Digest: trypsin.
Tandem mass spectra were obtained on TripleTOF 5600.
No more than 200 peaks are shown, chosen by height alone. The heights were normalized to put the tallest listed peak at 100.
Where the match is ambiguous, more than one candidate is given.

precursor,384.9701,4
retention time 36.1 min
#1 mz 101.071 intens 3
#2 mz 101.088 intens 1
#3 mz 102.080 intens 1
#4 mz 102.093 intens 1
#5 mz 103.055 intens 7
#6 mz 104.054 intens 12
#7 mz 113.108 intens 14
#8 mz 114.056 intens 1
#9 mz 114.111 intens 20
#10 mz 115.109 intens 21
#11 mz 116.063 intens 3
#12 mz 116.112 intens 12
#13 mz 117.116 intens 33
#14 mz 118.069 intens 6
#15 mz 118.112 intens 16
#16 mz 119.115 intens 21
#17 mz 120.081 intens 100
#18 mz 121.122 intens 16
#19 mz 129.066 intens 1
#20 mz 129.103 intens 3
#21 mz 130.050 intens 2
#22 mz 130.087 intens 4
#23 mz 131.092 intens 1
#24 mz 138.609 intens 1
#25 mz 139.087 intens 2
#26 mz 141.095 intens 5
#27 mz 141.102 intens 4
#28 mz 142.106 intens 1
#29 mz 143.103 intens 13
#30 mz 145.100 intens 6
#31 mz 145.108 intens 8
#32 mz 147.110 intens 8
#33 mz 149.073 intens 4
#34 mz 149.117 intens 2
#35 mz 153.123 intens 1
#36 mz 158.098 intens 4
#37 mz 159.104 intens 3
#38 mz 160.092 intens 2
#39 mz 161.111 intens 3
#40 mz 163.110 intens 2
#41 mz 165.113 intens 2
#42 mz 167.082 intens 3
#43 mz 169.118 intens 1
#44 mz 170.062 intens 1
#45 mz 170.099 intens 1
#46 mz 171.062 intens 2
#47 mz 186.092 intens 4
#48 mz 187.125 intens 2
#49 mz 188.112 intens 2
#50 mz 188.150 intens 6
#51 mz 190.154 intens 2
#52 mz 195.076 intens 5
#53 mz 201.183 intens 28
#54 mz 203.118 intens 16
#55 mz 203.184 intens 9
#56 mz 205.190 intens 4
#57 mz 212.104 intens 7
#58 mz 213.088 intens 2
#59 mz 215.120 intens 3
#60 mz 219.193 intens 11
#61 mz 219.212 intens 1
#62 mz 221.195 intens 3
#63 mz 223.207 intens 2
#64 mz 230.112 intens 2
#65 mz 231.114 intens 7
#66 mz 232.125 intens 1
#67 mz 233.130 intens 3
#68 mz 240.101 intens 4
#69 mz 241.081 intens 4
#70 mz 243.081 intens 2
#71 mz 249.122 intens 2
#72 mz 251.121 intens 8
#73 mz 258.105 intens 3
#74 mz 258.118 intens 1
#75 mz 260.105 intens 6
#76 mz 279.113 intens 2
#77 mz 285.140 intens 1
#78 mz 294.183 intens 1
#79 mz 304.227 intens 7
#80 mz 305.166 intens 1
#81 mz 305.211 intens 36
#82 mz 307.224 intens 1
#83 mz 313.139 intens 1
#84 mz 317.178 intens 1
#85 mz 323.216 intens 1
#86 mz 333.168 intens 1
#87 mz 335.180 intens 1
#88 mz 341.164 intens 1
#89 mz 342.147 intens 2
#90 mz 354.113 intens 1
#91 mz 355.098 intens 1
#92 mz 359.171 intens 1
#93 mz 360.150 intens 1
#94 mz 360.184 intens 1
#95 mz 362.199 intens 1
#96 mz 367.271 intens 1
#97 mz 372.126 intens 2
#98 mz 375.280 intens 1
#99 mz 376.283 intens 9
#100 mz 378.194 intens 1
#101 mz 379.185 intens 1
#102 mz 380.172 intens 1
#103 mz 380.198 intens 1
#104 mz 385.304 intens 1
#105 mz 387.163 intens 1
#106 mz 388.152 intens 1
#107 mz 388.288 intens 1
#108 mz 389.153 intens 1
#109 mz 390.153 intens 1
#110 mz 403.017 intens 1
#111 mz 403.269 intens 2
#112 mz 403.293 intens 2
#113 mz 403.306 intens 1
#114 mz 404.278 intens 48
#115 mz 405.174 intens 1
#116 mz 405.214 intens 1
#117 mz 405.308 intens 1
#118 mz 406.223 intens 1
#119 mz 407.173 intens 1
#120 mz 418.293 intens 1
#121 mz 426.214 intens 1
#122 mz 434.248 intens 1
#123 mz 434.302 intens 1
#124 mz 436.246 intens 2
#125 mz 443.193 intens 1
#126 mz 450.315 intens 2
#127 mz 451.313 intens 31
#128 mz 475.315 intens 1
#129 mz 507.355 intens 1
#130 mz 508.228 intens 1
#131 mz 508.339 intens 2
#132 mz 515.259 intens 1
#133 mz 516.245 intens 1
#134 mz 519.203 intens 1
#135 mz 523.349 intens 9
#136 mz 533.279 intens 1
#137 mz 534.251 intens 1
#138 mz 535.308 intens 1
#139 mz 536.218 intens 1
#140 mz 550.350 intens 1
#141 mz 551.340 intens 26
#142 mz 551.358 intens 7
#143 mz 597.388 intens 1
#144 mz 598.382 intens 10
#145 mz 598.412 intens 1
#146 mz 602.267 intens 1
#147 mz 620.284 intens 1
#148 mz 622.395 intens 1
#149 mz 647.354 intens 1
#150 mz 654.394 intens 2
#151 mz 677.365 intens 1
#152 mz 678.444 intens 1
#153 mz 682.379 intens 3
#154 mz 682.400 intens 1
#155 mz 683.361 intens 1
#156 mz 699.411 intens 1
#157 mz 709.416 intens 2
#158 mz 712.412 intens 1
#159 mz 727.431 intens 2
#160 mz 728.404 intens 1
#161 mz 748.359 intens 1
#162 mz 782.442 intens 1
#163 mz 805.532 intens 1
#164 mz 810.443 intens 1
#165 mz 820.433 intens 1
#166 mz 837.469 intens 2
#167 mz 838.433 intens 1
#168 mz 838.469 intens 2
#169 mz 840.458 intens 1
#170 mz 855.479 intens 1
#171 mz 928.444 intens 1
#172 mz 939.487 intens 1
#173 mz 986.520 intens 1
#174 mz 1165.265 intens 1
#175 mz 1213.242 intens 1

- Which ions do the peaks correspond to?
  y1 at 451.313, y2 at 598.382, y3 at 727.431, y4 at 855.479, y5 at 986.520, b1 at 404.278, b2 at 551.340, b3 at 682.379, b4 at 810.443, b5 at 939.487, y3-H2O at 709.416, y4-H2O at 837.469, a1 at 376.283, a2 at 523.349, a3 at 654.394, a4 at 782.442, QEF-H2O internal at 387.163, QEF internal at 405.174, FMQ internal at 407.173, Q immonium at 101.071, M immonium at 104.054, cleaved tag at 305.211, reporter at 113.108, reporter at 114.111, reporter at 115.109, reporter at 116.112, reporter at 117.116, reporter at 118.112, reporter at 119.115, reporter at 121.122, y4-H2O M+1 at 838.469

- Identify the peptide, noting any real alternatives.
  {"(itraq8)-VFMQEFK(itraq8)": "very high, 99%"}